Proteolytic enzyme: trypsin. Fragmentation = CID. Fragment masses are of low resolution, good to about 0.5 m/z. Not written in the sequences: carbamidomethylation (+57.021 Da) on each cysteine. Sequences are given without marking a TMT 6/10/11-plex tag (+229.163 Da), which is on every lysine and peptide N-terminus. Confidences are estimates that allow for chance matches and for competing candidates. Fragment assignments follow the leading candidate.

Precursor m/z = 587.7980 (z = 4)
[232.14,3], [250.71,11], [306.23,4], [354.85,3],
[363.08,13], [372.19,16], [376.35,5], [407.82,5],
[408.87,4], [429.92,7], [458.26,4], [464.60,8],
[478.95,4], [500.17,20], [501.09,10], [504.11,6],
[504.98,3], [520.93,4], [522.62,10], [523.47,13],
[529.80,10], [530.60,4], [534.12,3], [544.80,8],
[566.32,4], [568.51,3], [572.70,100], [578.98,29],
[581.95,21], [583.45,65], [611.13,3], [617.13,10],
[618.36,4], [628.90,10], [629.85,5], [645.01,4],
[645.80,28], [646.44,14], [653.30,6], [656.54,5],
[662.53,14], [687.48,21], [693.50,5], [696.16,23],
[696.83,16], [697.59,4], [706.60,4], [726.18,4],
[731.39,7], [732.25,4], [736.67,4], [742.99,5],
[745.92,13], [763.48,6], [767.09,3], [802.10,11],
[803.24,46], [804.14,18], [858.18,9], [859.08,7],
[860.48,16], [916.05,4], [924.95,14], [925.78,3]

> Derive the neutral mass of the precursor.
From (m/z − 1.00728) × 4 we get 2347.163 Da.

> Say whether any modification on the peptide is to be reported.
No, none to report.

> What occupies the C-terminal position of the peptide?
Arginine, R.

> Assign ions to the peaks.
232.14  y2
363.08  y3
500.17  y4
250.71  y4 2+
372.19  y6 2+
858.18  y7
529.80  y9 2+
645.80  b7 2+
696.83  b8 2+
745.92  b9 2+
803.24  b10 2+
860.48  b11 2+
924.95  b12 2+
687.48  b8-H2O 2+
583.45  parent-H2O 4+
859.08  y7 isotope

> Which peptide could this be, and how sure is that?
KVEWSSDTVDNEHMGR [0.99]

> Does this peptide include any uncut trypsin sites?
Count: 1. Location: after K1.

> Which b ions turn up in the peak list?
b7, b8, b9, b10, b11 and b12.

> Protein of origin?
E3 ubiquitin-protein ligase PPP1R11 (Ppp1r11, Q8K1L5), residues 45 to 60.